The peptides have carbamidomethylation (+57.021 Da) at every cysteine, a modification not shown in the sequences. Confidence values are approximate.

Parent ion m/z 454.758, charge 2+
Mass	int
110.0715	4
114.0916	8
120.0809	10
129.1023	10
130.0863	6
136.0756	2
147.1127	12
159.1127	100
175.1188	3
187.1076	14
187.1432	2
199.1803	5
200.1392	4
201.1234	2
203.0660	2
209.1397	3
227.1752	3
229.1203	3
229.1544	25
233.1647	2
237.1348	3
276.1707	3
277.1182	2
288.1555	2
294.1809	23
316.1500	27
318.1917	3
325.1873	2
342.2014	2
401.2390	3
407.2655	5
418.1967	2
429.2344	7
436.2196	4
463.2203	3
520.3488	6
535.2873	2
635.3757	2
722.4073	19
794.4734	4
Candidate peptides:
- SVSDLLFK | 99%
Mods: none
Formula: C42H69N9O13
Calculated monoisotopic mass: 907.5015 Da
Share of listed intensity explained: 77%
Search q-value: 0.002
Precursor neutral mass: 907.501 Da
Order not fixed by the main ion series: S1-V2
Assignments:
- 120.0809: immonium F
- 129.1023: y1-H2O+
- 130.0863: y1-NH3+
- 147.1127: y1+
- 159.1127: a2+
- 187.1076: b2+
- 199.1803: internal LL-CO
- 201.1234: internal DL-CO
- 203.0660: internal SD
- 227.1752: internal LL
- 229.1203: internal DL
- 276.1707: y2-H2O+
- 294.1809: y2+
- 316.1500: internal SDL
- 318.1917: y5++
- 342.2014: internal DLL
- 407.2655: y3+
- 429.2344: internal SDLL
- 520.3488: y4+
- 635.3757: y5+
- 722.4073: y6+

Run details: Organisms in this study: Spodoptera frugiperda and Trichoplusia ni. The peptides result from digestion with trypsin. Where isotope peaks gave a fragment's charge, it was converted to its singly charged m/z.